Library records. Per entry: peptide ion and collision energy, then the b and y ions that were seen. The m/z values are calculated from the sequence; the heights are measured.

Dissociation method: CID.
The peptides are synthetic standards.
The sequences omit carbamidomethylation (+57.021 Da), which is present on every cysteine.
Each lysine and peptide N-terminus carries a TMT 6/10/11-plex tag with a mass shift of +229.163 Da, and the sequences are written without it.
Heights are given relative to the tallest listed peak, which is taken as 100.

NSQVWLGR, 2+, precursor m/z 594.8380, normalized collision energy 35
175.119 7 y1
232.140 8 y2
315.690 1 y5++
344.213 23 b1
345.224 12 y3
431.245 12 b2
531.304 29 y4
559.304 42 b3
630.372 28 y5
658.372 100 b4
758.431 16 y6
844.451 72 b5
845.463 62 y7
957.536 43 b6
1014.557 39 b7

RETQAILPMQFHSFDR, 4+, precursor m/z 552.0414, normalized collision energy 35
175.119 7 y1
258.161 1 b2++
290.146 1 y2
331.156 12 y5++
356.496 1 y8+++
372.714 2 b4++
386.271 2 b1
388.847 1 y9+++
404.690 4 y6++
408.232 8 b5++
437.214 8 y3
464.236 2 y11+++
464.774 16 b6++
468.720 2 y7++
487.915 3 y12+++
515.314 6 b2
521.316 100 b7++
524.246 46 y4
530.601 20 y13+++
534.240 9 y8++
561.306 5 b12+++
564.284 1 y14+++
569.843 12 b8++
582.766 10 y9++
590.317 12 b13+++
607.298 3 y15+++
616.362 2 b3
635.363 41 b9++
639.308 5 y10++
661.305 30 y5
677.682 15 b15+++
695.850 2 y11++
699.392 64 b10++
731.369 2 y12++
744.420 1 b4
772.926 33 b11++
808.374 16 y6
815.457 2 b5
928.541 5 b6
936.432 3 y7
1041.625 7 b7
1164.526 1 y9

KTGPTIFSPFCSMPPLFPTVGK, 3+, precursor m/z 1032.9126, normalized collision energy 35
344.742 1 b2++
365.737 1 y5++
376.276 9 y1
433.297 5 y2
472.302 2 b5++
528.845 3 b6++
532.366 3 y3
544.339 2 y8++
587.428 3 b1
592.866 42 y9++
602.379 7 b7++
633.413 2 y4
645.895 8 b8++
658.386 2 y10++
688.476 3 b2
694.421 2 b9++
730.466 30 y5
745.497 2 b3
767.955 5 b10++
781.917 3 y12++
842.550 5 b4
847.971 12 b11++
855.451 3 y13++
877.534 14 y6
891.487 35 b12++
903.978 6 y14++
943.598 15 b5
947.494 34 y15++
957.007 100 b13++
990.619 13 y7
1005.533 21 b14++
1021.028 3 y16++
1056.682 4 b6
1077.570 3 y17++
1087.671 13 y8
1110.602 11 b16++
1128.094 3 y18++
1176.620 2 y19++
1184.136 13 b17++
1184.724 100 y9
1203.750 9 b7
1205.131 8 y20++
1232.662 3 b18++
1255.655 3 y21++
1283.186 2 b19++
1290.782 10 b8
1315.765 5 y10
1332.720 3 b20++
1361.231 2 b21++
1402.797 4 y11
1534.903 1 b10
1562.827 2 y12
1806.948 1 y14
1913.007 13 b13

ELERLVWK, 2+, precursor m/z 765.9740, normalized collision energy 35
359.213 26 b1
376.276 26 y1
379.224 6 b4++
387.757 6 y4++
465.808 26 y5++
472.297 15 b2
562.355 38 y2
578.340 6 b7++
586.871 88 y7++
601.339 100 b3
661.423 21 y3
757.441 91 b4
774.508 21 y4
870.525 6 b5
930.609 21 y5
969.593 18 b6
1059.651 3 y6
1155.672 24 b7
1172.735 12 y7

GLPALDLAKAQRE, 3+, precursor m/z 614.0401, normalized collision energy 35
287.192 9 b1
304.162 1 y2
400.276 17 b2
430.761 2 y5++
432.220 1 y3
466.280 5 y6++
497.328 3 b3
503.257 6 y4
522.822 100 y7++
568.366 14 b4
580.335 14 y8++
636.877 3 y9++
669.431 18 b9++
672.396 2 y10++
681.450 6 b5
704.950 12 b10++
720.922 18 y11++
768.979 15 b11++
777.464 7 y12++
796.477 59 b6
847.030 3 b12++
860.515 2 y5
909.561 1 b7
931.552 2 y6
980.598 2 b8
1044.636 2 y7
1159.663 1 y8

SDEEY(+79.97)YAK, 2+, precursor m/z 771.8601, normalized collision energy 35
317.202 10 b1
376.276 34 y1
432.229 100 b2
447.313 17 y2
561.272 29 b3
610.376 23 y3
690.314 32 b4
853.406 29 y4
933.344 14 b5
982.448 8 y5
1096.407 17 b6
1111.491 6 y6
1167.444 30 b7
1226.518 10 y7

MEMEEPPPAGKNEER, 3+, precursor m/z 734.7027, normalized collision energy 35
304.162 7 y2
361.211 3 b1
490.253 8 b2
547.247 1 y4
565.312 6 y8++
613.838 19 y9++
621.294 6 b3
662.365 100 y10++
750.336 17 b4
791.407 1 y12++
828.430 2 b11++
856.927 8 y13++
879.379 56 b5
885.452 2 b12++
921.449 5 y14++
949.973 19 b13++
961.526 2 y6
976.432 3 b6
1014.495 15 b14++
1032.564 2 y7
1129.616 9 y8
1226.669 4 y9
1323.722 4 y10

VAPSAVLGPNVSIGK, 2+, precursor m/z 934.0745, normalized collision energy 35
329.239 32 b1
376.276 7 y1
400.276 54 b2
433.297 35 y2
497.328 2 b3
546.381 13 y3
557.345 1 y9++
584.361 11 b4
633.413 38 y4
655.398 38 b5
732.482 9 y5
734.440 9 y13++
754.466 67 b6
769.959 10 y14++
846.525 4 y6
867.550 67 b7
924.572 21 b8
943.577 40 y7
1000.599 100 y8
1113.683 65 y9
1135.667 5 b10
1212.751 21 y10
1234.736 15 b11
1283.788 7 y11
1321.768 8 b12
1370.820 5 y12
1434.852 10 b13
1467.873 75 y13
1491.873 5 b14
1538.910 30 y14